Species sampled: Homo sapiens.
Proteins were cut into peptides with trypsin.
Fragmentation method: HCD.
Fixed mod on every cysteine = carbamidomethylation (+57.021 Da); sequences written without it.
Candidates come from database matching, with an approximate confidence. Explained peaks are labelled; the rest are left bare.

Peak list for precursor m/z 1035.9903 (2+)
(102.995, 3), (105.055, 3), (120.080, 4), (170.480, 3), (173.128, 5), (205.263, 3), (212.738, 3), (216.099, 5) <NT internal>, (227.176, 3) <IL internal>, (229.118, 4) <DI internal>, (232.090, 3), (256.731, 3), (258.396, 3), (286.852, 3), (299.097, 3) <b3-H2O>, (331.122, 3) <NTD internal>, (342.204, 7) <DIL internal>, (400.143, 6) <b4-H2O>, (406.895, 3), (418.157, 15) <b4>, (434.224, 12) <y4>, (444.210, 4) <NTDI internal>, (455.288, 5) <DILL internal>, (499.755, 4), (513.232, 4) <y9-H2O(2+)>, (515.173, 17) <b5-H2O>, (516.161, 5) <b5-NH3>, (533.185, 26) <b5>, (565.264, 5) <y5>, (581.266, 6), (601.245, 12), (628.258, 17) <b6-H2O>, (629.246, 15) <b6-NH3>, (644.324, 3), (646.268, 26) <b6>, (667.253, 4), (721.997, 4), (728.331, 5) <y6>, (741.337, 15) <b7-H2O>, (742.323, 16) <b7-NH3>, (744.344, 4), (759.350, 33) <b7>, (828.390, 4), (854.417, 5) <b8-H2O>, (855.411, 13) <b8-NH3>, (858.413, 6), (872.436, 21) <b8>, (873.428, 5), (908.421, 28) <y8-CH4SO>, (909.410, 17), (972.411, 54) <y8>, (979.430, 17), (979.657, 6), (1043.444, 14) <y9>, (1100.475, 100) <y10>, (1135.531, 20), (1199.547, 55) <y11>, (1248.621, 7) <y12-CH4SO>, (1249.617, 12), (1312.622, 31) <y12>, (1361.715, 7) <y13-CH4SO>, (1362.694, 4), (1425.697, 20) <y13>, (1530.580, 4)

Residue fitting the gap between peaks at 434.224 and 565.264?
For a gap of 131.040, the match is methionine (M), with residue mass 131.040.

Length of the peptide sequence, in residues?
19 amino acid residues.

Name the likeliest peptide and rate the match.
DSNTDILLVGAPM[Oxidation]YMGTEK (confidence 98%)